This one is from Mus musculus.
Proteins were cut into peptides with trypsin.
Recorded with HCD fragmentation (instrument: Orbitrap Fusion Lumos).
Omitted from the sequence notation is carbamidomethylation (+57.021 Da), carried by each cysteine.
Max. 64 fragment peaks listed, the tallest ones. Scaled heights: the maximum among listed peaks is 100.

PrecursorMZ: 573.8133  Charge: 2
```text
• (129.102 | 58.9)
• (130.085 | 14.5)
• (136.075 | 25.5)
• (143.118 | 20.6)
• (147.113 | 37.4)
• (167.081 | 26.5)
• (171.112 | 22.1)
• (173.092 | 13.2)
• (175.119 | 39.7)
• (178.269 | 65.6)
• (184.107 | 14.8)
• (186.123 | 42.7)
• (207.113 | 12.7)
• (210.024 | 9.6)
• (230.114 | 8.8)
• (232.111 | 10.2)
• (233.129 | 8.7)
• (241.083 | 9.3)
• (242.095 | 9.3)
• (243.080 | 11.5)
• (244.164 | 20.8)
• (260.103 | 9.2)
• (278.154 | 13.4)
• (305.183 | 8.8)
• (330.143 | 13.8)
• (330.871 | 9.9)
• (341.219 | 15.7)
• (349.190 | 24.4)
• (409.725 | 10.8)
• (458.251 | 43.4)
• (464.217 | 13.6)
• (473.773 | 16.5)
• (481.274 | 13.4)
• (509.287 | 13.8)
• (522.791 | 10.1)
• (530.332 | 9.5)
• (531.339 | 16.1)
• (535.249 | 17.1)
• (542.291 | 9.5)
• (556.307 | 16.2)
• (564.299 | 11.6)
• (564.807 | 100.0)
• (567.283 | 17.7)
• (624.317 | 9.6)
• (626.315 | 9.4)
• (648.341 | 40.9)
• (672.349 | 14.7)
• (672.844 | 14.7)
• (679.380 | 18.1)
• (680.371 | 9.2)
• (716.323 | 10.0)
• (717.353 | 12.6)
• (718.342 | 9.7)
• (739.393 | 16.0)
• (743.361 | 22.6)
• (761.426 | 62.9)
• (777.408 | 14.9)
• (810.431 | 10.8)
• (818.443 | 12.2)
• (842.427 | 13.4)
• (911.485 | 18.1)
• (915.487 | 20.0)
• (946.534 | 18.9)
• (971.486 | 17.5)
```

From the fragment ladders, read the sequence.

The precursor at m/z 573.8133, charge 2+, has a neutral mass of 1145.612 Da.

y ladder as read from the C-terminus, with water plus a proton (19.018) as the base:
y1 147.113: +128.095 = K
y2 278.154: +131.041 = M
y3 349.190: +71.036 = A
y4 464.217: +115.027 = D
y5 535.249: +71.032 = A
y6 648.341: +113.092 = L/I
y7 761.426: +113.085 = L/I
y9 946.534: +185.108 = a gap that could be G + K
Last y ion to MH+: 200.09 = a gap that could be A + E

Together the steps give <200.09><185.108>LLADAMK, with each open stretch written as its mass. L = Leu or Ile.

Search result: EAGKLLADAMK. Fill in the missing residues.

The gap of 200.09 is EA, calculated 200.080.
The gap of 185.108 is GK, calculated 185.116.
The peptide's calculated mass is 1145.611 Da.

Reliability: 99%
Peak identities: {"564.807": "prec-18^2+", "761.426": "y7", "129.102": "y1-18", "648.341": "y6", "147.113": "y1", "349.190": "y3", "946.534": "y9", "535.249": "y5", "473.773": "y9^2+", "130.085": "y1-17", "509.287": "y10^2+", "464.217": "y4", "278.154": "y2", "481.274": "b5-18", "173.092": "a2", "230.114": "a3"}
Probably mixed in: YATALYSAASK (2+), giving y3 305.183, y6 626.315, y7 739.393, y8 810.431, y9 911.485